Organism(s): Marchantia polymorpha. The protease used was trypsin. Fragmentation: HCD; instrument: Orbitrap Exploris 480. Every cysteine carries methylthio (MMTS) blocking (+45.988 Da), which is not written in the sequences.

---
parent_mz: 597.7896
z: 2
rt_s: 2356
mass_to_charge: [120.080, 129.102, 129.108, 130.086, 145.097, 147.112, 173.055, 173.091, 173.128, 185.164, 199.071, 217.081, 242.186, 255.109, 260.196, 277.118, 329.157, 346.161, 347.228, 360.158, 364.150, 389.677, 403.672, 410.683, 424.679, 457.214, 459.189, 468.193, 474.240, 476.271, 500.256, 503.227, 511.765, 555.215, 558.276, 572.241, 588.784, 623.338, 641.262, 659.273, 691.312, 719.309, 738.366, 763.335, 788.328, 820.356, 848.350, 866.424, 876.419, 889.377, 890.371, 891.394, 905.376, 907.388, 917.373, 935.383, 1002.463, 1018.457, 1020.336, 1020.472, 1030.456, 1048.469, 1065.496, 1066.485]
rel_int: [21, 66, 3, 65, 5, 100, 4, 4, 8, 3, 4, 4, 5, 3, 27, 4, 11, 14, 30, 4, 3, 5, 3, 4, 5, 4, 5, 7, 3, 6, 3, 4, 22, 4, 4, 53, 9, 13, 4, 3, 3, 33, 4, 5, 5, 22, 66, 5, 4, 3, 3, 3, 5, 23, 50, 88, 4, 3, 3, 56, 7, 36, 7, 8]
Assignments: 147.112 = y1, 260.196 = y2, 347.228 = y3, 476.271 = y4, 623.338 = y5, 738.366 = y6, 866.424 = y7, 511.765 = y8^2, 173.055 = b2, 329.157 = b3, 457.214 = b4, 572.241 = b5, 719.309 = b6, 360.158 = b6^2, 848.350 = b7, 424.679 = b7^2, 935.383 = b8, 468.193 = b8^2, 1048.469 = b9, 129.102 = y1-18, 130.086 = y1-17, 242.186 = y2-18, 555.215 = b5-17, 917.373 = b8-18, 459.189 = b8-18^2, 1030.456 = b9-18, 691.312 = a6, 820.356 = a7, 907.388 = a8, 1020.472 = a9, 588.784 = parent-18^2, 199.071 = int ES-18, 217.081 = int ES, 277.118 = int FE, 364.150 = int FES, 120.080 = F immonium
Proposed peptide: GDRQDFESLK
Probability: 99%
Modifications: none
Molecular formula: C50H79N15O19
Explained intensity: 87%
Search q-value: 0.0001
Taxon: Marchantia polymorpha